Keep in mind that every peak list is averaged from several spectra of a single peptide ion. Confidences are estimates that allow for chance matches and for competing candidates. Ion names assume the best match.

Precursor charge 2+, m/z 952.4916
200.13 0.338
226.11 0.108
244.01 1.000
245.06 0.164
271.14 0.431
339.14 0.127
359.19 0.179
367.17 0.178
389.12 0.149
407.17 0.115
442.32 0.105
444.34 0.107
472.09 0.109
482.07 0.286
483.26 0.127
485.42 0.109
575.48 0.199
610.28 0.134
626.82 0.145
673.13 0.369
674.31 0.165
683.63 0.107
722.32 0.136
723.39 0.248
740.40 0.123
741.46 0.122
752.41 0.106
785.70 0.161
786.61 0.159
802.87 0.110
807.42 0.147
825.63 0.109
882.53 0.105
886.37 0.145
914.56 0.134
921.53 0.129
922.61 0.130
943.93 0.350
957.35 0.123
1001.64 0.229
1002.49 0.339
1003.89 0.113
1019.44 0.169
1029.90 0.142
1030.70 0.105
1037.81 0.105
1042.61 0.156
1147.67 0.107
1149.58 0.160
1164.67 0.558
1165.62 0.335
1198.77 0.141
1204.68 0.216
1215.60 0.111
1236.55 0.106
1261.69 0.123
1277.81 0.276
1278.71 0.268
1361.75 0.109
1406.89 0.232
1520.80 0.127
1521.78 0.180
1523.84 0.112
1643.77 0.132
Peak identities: b2+ = 200.13 | y2-H2O+ = 226.11 | y2+ = 244.01 | b3+ = 271.14 | y3+ = 359.19 | b4-NH3+ = 367.17 | y4+ = 472.09 | b5-NH3+ = 482.07 | b5-NH3+ 13C = 483.26 | b6-NH3+ = 610.28 | y6+ = 673.13 | y6+ 13C = 674.31 | b7-H2O+ = 722.32 | b7-NH3+ = 723.39 | b7+ = 740.40 | b8-NH3+ = 886.37 | y8+ = 914.56 | p-H2O++ = 943.93 | y9+ = 1001.64 | y10-NH3+ = 1147.67 | y10+ = 1164.67 | y10+ 13C = 1165.62 | y11+ = 1277.81 | y11+ 13C = 1278.71 | y13+ = 1520.80 | b15-NH3+ = 1643.77
Likeliest peptide: QAALDQLYSQLSNLDPK
Conf.: 99%
Modified residues: none
Calculated mass: 1902.9687 Da
Matched intensity: 55%
Backbone bonds with an ion: 11 of 16
From protein: Outer membrane protein A (ompA, P0A910)
Location: 235-251
Order not shown by the fragments: Q1-A2, D5-Q6, Q10-L11, S12-N13, P16-K17

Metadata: Material from Escherichia coli was analysed. MS/MS fragmentation: HCD. Expect fragment mass errors of up to 0.5 m/z.